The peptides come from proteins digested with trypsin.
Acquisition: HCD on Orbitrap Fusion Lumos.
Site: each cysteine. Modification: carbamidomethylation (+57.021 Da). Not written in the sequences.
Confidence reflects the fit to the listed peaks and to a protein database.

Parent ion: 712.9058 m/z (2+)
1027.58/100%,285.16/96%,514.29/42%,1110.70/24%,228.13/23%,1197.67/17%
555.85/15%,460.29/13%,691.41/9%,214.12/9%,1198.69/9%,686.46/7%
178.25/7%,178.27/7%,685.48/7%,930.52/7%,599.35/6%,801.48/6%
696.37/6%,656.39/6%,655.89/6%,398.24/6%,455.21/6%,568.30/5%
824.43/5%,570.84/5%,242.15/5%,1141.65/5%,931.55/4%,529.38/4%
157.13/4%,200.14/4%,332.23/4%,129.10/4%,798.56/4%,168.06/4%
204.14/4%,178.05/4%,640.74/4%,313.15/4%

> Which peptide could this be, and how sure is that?
1. [+43.0058]-AIGLPEDLIQKGK - 0.85

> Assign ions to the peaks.
1027.58: y9
285.16: b3
514.29: y9++
228.13: b2
1197.67: y11
460.29: y4
686.46: y6
930.52: y8
599.35: y11++
801.48: y7
656.39: y12++ iso1
655.89: y12++
398.24: b4
455.21: internal-LPED
568.30: internal-PEDLI
570.84: y10++
242.15: internal-IQ
200.14: a2
332.23: y3
129.10: y1-H2O
204.14: y2

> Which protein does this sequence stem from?
Fatty acid-binding protein, liver (Fabp1, P12710), residues 21 to 33.

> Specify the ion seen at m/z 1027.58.
The peak at m/z 1027.58 is assigned to y9, which represents the last 9 residues (PEDLIQKGK), charge 1+.

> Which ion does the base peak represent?
The ion y9 accounts for m/z 1027.58: the last 9 residues (PEDLIQKGK), charge 1+.